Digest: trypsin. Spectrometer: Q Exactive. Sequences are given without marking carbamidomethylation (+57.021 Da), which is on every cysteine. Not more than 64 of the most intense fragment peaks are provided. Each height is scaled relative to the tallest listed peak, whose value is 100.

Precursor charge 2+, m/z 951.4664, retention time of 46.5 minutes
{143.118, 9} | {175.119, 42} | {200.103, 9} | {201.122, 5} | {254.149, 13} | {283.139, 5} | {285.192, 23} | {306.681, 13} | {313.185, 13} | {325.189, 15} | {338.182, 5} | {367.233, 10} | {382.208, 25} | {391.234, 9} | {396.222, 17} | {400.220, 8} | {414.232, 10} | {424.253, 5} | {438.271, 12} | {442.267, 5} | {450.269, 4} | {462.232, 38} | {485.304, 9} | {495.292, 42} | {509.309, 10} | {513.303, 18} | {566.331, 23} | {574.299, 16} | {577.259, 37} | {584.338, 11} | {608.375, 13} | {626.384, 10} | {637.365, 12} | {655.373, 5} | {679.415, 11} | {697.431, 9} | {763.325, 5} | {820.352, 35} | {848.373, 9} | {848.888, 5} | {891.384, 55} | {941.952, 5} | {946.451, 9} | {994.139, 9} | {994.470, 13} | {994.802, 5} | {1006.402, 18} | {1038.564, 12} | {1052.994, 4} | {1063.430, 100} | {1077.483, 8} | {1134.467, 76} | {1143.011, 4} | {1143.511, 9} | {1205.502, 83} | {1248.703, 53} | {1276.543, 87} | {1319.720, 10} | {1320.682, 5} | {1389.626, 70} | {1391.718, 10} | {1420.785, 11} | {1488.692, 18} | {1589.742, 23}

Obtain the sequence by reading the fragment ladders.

For precursor m/z 951.4664 and charge 2+: neutral mass 1900.918 Da.

We read the y series from the C-terminus, starting from water plus a proton (19.018):
y1 175.119: +156.101 = R
y? 462.232: +287.113 = a gap that may be T + W (this step gives no order)
y? 577.259: +115.027 = D
y? 763.325: +186.066 = a gap that may be W, or A + D, or E + G (this step gives no order)
y? 820.352: +57.027 = G
y? 891.384: +71.032 = A
y? 1006.402: +115.018 = D
y? 1063.430: +57.028 = G
y? 1134.467: +71.037 = A
y? 1205.502: +71.035 = A
y? 1276.543: +71.041 = A
y? 1389.626: +113.083 = L/I
y? 1488.692: +99.066 = V
y? 1589.742: +101.050 = T
Step from the final y ion to the whole peptide (MH+): 312.18 = tentatively R + R

Series: b; read from: N-terminus; start: a proton (1.007):
b? 200.103: +199.096 = a gap that may be A + Q (this step gives no order)
b? 313.185: +113.082 = L/I
b? 414.232: +101.047 = T
b? 513.303: +99.071 = V
b? 626.384: +113.081 = L/I
b? 697.431: +71.047 = A

Partial sequence: [199.096 Da]LTVLAAAGDAG[186.066 Da]D[287.113 Da]R. L stands for leucine or isoleucine, which have the same mass.

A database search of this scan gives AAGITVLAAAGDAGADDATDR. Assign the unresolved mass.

The gap of 199.096 is AAG, calculated 199.096.
The gap of 186.066 is AD, calculated 186.064.
The gap of 287.113 is ATD, calculated 287.112.
Its calculated mass is 1900.913 Da, and the precursor gives 1900.918.

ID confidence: high
Fragment assignments: 1063.430 y(11)+, 1276.543 y(14)+, 1205.502 y(13)+, 1134.467 y(12)+, 1389.626 y(15)+, 891.384 y(9)+, 495.292 b(6)-H2O+, 175.119 y(1)+, 462.232 y(4)+, 577.259 y(5)+, 820.352 y(8)+, 1589.742 y(17)+, 285.192 a(4)+, 513.303 b(6)+, 1006.402 y(10)+, 1488.692 y(16)+, 396.222 b(5)-H2O+, 313.185 b(4)+, 608.375 b(7)-H2O+, 679.415 b(8)-H2O+, 414.232 b(5)+, 626.384 b(7)+, 200.103 b(3)+, 697.431 b(8)+, 763.325 y(7)+, 201.122 internal TV